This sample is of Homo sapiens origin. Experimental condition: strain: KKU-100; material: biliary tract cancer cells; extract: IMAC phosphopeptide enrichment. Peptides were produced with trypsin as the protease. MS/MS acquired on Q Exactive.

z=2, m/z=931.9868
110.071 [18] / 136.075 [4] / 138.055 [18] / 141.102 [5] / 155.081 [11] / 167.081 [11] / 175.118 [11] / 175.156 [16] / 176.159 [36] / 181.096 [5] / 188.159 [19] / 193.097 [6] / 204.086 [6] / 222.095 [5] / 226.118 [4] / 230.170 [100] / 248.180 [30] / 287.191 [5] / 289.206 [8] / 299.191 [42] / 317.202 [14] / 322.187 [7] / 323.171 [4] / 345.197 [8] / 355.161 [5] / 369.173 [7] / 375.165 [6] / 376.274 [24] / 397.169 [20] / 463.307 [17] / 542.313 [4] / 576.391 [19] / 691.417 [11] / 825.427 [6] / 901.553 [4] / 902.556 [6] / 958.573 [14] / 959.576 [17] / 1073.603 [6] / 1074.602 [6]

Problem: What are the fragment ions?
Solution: y(1) +K[+229.1629] = 376.274 | y(2) +S = 463.307 | y(3) +L = 576.391 | y(4) +D = 691.417 | y(6) +PI = 901.553 | y(7) +G = 958.573 | y(8) +D = 1073.603 | b(1) +[+229.1629]-S[+79.9663] = 397.169 | a(1) = 369.173 | internal GPA = 226.118 | internal PGPA = 323.171 | internal PAAD = 355.161 | intact tag = 230.170 | y(8) isotope = 1074.602

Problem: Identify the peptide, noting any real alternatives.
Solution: [+229.1629]-S[+79.9663]PGPAADGPIDLSK[+229.1629] [99%]